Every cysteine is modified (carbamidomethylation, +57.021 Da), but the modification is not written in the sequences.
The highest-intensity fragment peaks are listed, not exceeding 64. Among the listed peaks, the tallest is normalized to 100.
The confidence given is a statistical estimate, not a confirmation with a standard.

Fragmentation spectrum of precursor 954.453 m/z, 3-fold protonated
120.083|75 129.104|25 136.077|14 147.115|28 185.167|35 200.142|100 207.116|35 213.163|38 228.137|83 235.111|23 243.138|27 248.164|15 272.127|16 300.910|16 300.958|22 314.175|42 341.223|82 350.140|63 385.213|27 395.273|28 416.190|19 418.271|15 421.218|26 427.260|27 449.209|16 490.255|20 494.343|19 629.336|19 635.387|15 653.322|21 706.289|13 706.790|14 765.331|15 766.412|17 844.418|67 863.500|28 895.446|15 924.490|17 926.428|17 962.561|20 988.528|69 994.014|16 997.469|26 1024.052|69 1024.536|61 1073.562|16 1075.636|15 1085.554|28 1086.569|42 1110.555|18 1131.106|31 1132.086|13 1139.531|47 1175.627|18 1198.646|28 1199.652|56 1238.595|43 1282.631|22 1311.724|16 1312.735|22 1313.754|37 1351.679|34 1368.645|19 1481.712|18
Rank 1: SFDNGMICASEQAVIVDEEIYDEVK (confidence 0.90)
Chemical formula: C122H189N29O46S2
Bonds covered: 11 of 24
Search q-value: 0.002
Protein match: Aldehyde-alcohol dehydrogenase (adhE, A0AAW9JXB7)
Protein positions: 252-276
Organism: Carnobacterium maltaromaticum
Neutral mass: 2860.337 Da
Order taken from the database: S1-F2, N4-I7, C8-V14, D17-E18, D22-V24
Peaks accounted for: 147.12 [y1], 490.26 [y4], 653.32 [y5], 766.41 [y6], 895.45 [y7], 1139.53 [y9], 1238.60 [y10], 1351.68 [y11], 235.11 [b2], 350.14 [b3], 765.33 [b7], 129.10 [y1-H2O], 207.12 [a2], 427.26 [int. VIVD], 120.08 [F immonium], 136.08 [Y immonium]

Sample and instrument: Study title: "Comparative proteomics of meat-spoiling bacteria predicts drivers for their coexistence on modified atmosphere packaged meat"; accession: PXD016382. The sample: material: bacterial cells; medium: meat simulation medium; time: exponential growth phase. enzyme=trypsin. Tandem mass spectra were obtained on Q Exactive HF-X by means of HCD fragmentation.